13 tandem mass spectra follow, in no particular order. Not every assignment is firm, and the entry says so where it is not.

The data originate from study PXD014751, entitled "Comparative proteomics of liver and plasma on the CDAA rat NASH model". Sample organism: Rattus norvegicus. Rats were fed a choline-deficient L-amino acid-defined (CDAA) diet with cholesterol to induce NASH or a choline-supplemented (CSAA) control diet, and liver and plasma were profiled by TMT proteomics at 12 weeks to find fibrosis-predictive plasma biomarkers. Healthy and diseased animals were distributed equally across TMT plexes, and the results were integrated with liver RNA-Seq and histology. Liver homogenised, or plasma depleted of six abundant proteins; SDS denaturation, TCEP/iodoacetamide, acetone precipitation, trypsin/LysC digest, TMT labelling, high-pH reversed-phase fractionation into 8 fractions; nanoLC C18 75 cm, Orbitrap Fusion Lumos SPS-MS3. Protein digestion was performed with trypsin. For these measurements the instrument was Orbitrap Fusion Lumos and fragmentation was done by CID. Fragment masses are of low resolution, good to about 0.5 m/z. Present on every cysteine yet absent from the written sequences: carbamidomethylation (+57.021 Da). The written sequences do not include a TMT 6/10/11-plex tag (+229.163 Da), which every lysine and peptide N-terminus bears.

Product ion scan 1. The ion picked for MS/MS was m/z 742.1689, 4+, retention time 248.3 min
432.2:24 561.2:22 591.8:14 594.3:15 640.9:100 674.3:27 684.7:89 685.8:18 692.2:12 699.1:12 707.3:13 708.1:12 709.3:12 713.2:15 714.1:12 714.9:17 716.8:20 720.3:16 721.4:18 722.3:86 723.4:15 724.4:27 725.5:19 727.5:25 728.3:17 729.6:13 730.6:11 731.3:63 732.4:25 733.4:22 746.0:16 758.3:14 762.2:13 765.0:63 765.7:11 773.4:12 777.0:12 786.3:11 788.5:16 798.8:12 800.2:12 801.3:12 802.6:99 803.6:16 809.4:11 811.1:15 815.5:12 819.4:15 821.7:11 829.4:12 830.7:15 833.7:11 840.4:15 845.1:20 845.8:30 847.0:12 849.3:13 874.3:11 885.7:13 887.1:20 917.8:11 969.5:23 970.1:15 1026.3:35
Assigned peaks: 432.2 y3 +CPR, 561.2 y4 +E, 674.3 y5 +I, 731.3 y6 +G, 802.6 y7 +A, 845.8 b10²⁺, 969.5 b12²⁺ +TF, 1026.3 b13²⁺ +L, 732.4 y6 M+1, 803.6 y7 M+1
Peptide: LYLPKETCLITFLLAGIECPR (0.95)

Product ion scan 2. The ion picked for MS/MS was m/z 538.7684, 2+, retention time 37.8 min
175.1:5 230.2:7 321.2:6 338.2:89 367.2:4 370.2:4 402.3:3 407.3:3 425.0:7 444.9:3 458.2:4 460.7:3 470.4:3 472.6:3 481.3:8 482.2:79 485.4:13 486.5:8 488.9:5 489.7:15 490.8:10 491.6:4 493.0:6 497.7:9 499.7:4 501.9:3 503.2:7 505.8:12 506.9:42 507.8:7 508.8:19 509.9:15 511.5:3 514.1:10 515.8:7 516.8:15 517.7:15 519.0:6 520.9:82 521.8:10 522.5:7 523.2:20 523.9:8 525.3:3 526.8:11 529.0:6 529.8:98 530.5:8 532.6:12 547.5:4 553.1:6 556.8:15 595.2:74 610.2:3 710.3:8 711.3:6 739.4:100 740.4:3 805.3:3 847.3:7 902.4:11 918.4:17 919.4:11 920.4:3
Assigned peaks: 175.1 y1 +R, 338.2 y2 +Y, 595.2 y5 +AGE, 710.3 y6 +D, 367.2 b1 +H, 482.2 b2 +D, 739.4 b5 +AGE, 902.4 b6 +Y, 321.2 y2-NH3, 525.3 a3, 529.8 parent-H2O²⁺, 740.4 b5 M+1
Peptide: HDAGEYR (0.70); alternatively other (0.30)

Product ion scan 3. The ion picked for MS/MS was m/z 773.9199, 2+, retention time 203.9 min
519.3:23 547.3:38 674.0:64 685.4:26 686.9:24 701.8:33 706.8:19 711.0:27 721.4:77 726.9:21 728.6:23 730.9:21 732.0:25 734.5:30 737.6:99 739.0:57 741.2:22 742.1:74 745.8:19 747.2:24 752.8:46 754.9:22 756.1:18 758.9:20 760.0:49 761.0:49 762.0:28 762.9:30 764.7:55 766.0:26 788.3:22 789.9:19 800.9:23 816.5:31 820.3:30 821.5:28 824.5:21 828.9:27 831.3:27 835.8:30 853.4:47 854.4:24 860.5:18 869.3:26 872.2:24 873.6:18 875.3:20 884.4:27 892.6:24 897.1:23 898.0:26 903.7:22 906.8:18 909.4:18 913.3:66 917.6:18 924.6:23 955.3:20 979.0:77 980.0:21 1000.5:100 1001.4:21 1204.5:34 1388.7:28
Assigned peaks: no assignments
Peptide: unidentified

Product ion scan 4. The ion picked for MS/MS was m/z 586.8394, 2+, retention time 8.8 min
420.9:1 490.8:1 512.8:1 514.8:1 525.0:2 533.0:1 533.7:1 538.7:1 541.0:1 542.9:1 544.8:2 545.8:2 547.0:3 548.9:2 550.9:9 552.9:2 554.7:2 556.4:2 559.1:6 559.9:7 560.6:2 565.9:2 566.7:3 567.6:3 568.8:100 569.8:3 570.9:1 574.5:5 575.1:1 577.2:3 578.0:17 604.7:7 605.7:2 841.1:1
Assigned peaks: no assignments
Peptide: none found

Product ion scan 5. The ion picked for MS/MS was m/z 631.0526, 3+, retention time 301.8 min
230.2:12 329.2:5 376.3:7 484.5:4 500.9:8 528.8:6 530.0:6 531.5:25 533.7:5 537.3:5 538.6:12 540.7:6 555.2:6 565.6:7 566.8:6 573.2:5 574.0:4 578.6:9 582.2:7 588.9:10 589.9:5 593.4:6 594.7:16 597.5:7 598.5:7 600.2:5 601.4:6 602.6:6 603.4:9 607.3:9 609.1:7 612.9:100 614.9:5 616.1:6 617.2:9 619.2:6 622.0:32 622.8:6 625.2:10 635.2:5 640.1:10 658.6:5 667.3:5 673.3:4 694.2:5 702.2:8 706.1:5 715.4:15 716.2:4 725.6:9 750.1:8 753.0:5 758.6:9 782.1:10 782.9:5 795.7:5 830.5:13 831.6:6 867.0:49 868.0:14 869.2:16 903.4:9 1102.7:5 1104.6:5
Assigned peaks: no assignments
Peptide: no reliable match

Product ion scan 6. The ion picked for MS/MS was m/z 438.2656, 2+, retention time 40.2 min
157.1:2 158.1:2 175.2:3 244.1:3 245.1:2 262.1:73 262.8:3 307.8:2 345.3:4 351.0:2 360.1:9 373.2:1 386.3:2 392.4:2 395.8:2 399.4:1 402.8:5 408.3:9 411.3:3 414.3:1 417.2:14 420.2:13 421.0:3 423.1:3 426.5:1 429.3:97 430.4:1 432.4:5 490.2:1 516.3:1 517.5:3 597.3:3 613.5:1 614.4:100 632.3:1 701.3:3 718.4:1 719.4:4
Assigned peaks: no assignments
Peptide: unknown

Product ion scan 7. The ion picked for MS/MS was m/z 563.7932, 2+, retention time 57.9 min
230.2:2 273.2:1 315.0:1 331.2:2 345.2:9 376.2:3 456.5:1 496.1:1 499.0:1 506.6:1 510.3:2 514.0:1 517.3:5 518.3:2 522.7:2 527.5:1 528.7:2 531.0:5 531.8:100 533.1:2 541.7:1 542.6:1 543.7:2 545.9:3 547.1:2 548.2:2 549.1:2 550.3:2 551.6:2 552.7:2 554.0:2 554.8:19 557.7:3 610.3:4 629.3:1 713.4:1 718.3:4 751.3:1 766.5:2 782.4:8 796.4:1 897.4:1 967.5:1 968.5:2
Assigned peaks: no assignments
Peptide: none found

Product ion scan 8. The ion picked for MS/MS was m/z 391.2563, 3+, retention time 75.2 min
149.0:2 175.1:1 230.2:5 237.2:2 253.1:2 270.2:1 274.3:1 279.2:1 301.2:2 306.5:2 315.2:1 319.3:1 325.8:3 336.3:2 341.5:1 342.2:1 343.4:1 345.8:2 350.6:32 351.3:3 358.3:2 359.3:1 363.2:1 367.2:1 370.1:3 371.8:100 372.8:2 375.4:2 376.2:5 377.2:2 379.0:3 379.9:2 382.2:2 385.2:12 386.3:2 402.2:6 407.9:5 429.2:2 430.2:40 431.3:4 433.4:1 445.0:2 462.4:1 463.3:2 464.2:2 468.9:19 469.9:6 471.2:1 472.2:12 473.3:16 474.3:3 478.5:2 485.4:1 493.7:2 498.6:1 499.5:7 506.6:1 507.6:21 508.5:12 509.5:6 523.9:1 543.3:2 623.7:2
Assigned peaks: 472.2 y4, 543.3 y5 +A, 473.3 b2 +SR, 499.5 b7²⁺, 350.6 y6²⁺ or b4²⁺, 385.2 parent-H2O³⁺, 474.3 b2 M+1
Peptide: SRRAALLR (0.30); alternatively other (0.70)

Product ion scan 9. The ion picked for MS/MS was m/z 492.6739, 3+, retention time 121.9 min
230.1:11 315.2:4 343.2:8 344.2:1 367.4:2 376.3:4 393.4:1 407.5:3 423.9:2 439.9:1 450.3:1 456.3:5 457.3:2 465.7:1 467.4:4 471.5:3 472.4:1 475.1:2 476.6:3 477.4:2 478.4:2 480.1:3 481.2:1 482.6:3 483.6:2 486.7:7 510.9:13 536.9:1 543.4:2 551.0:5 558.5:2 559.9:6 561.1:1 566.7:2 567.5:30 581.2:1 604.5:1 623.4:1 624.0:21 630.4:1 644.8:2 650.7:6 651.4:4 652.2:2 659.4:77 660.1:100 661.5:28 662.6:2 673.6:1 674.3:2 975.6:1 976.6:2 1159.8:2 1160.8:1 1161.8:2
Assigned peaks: 376.3 y1 +K, 467.4 y4²⁺ +LKS, 510.9 y5²⁺ +S, 567.5 y6²⁺ +L, 343.2 b1 +I, 456.3 b2 +L, 551.0 b6²⁺, 558.5 y6-H2O²⁺, 315.2 a1, 486.7 parent-H2O³⁺, 457.3 b2 M+1
Peptide: ILSLKSK (0.55); alternatively other (0.45)

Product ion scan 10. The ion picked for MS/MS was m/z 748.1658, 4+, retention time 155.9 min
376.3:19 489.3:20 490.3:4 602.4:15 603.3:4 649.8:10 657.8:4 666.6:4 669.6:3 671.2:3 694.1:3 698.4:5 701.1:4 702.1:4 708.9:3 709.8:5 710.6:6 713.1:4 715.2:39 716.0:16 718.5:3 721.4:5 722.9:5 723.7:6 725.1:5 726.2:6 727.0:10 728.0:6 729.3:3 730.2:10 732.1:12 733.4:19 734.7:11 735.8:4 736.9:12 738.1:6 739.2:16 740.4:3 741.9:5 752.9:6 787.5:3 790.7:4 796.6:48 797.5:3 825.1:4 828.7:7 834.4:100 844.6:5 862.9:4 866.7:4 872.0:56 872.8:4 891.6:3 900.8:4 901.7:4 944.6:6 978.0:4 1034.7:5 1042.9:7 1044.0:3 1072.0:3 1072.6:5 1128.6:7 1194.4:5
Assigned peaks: no assignments
Peptide: unidentified

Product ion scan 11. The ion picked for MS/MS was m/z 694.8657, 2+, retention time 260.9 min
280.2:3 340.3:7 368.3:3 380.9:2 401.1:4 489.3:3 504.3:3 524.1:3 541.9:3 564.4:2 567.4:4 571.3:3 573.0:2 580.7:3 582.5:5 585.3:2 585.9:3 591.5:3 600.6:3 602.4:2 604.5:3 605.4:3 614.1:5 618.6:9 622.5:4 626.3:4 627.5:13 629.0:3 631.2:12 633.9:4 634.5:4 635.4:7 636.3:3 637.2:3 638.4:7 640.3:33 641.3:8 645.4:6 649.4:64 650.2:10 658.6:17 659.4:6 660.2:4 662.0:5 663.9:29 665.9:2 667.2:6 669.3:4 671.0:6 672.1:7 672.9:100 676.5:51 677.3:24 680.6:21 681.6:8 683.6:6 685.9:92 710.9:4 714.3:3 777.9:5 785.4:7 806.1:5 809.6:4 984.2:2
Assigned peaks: no assignments
Peptide: not identified

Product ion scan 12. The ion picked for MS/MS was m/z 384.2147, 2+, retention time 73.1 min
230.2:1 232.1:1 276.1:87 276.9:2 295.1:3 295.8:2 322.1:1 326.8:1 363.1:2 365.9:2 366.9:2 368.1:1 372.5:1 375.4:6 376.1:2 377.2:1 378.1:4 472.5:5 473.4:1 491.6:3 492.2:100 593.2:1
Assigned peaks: no assignments
Peptide: no confident match

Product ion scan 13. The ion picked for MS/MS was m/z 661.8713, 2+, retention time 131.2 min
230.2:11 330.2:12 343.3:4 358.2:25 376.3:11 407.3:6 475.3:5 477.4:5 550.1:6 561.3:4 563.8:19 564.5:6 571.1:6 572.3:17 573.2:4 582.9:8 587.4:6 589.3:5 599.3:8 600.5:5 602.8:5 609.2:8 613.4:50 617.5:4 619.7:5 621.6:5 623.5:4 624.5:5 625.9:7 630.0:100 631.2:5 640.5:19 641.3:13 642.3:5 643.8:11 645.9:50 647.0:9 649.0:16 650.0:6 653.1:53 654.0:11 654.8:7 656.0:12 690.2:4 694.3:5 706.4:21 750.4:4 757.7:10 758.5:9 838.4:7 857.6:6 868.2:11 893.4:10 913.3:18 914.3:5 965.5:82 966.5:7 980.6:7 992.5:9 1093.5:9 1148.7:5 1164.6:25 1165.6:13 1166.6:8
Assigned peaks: 965.5 y9, 358.2 b1 +Q, 893.4 b6, 992.5 b7 +V, 1148.7 b9 +VG, 330.2 a1, 653.1 parent-H2O²⁺, 966.5 y9 M+1
Peptide: QPYFGAVVGR (0.40); alternatively other (0.60)